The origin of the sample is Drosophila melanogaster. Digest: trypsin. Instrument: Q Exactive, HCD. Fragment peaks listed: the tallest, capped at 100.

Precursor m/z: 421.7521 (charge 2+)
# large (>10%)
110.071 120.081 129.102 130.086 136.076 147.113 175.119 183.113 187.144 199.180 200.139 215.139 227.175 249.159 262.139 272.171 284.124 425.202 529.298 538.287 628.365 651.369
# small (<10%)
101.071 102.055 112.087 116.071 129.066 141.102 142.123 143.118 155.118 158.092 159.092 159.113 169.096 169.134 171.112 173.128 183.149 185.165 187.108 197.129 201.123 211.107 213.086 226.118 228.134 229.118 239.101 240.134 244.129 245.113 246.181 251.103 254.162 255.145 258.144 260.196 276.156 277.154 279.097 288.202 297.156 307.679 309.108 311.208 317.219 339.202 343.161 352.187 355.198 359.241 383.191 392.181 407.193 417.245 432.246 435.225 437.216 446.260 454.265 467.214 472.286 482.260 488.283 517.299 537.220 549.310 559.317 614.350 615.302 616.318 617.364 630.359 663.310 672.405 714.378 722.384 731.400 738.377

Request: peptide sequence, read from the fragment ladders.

Converting the precursor at m/z 421.7521 (2+) to neutral mass gives 841.490 Da.

Starting from water plus a proton (19.018), the y series reads from the C-terminus:
y1 147.113: +128.095 = K
y2 246.181: +99.068 = V
y3 317.219: +71.038 = A
y4 432.246: +115.027 = D
y5 529.298: +97.052 = P
y6 628.365: +99.067 = V
Last y ion to whole peptide (MH+): 214.13 = tentatively L/I + T, order unknown

So far the sequence reads <214.13>VPDAVK, with masses in place of the unread parts.

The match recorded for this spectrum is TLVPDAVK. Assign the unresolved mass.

- TL: calculated 214.132, observed 214.13
Whole peptide: calculated 841.491 Da, measured 841.490.

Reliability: 99%
Annotation:
147.113: y1
246.181: y2
317.219: y3
432.246: y4
529.298: y5
628.365: y6
215.139: b2
129.102: y1-H2O
130.086: y1-NH3
197.129: b2-H2O
187.144: a2